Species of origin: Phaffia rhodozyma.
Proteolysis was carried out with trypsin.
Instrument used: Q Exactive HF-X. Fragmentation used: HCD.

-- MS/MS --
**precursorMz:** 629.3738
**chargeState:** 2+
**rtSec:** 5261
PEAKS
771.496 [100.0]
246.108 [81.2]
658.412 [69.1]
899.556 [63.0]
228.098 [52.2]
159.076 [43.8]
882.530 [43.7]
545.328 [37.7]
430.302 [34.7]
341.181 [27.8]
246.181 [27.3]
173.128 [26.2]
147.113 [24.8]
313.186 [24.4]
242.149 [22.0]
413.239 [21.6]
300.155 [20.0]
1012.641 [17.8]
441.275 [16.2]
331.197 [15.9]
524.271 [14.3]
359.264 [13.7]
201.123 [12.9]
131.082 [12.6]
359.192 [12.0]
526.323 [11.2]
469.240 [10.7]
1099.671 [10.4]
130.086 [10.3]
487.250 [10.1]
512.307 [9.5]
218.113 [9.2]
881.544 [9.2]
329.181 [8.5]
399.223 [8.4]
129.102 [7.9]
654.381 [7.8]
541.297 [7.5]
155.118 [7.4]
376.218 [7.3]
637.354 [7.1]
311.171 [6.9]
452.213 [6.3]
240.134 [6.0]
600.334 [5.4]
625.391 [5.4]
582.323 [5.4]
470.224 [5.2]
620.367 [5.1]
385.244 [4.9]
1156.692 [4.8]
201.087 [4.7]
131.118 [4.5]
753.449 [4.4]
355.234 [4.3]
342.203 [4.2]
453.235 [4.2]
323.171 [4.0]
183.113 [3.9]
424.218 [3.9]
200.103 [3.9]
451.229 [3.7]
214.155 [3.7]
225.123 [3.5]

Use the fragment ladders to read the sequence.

Precursor: m/z 629.3738; charge: 2+; neutral mass: 1256.733 Da.

y-ion ladder, read starting at the C-terminus, from H2O plus a proton (19.018):
y1 147.113: +128.095 = K
y2 246.181: +99.068 = V
y3 359.264: +113.083 = L/I
y4 430.302: +71.038 = A
y5 545.328: +115.026 = D
y6 658.412: +113.084 = L/I
y7 771.496: +113.084 = L/I
y8 899.556: +128.060 = Q
y9 1012.641: +113.085 = L/I
y10 1099.671: +87.030 = S
y11 1156.692: +57.021 = G
Intact peptide (MH+) less the final y ion: 101.05 = T

b series read N-terminus first; origin at a proton (1.007):
b2 159.076: +158.069 = a gap that fits A + S, or G + T (order open)
b3 246.108: +87.032 = S
b4 359.192: +113.084 = L/I
b5 487.250: +128.058 = Q
b6 600.334: +113.084 = L/I

Assigned peptide TGSLQLLDALVK, theoretical mass 1256.734 Da. The steps do not tell L from I, so the letters chosen there are not shown by the ladders.

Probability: 99%
Ions assigned:
147.113,y1
246.181,y2
359.264,y3
430.302,y4
545.328,y5
658.412,y6
771.496,y7
899.556,y8
1012.641,y9
1099.671,y10
1156.692,y11
159.076,b2
246.108,b3
359.192,b4
487.250,b5
600.334,b6
129.102,y1-H2O
130.086,y1-NH3
881.544,y8-H2O
882.530,y8-NH3
441.275,y8-H2O++
228.098,b3-H2O
341.181,b4-H2O
469.240,b5-H2O
470.224,b5-NH3
582.323,b6-H2O
131.082,a2
218.113,a3
331.197,a4
620.367,precursor-H2O++
173.128,int(SL-CO)
183.113,int(SL-H2O)
201.123,int(SL)
214.155,int(LQ-CO)
242.149,int(LQ)
300.155,int(LDA)
311.171,int(SLQ-H2O)
329.181,int(SLQ)
342.203,int(LLD)
355.234,int(LQL)
399.223,int(DALV)
413.239,int(LLDA)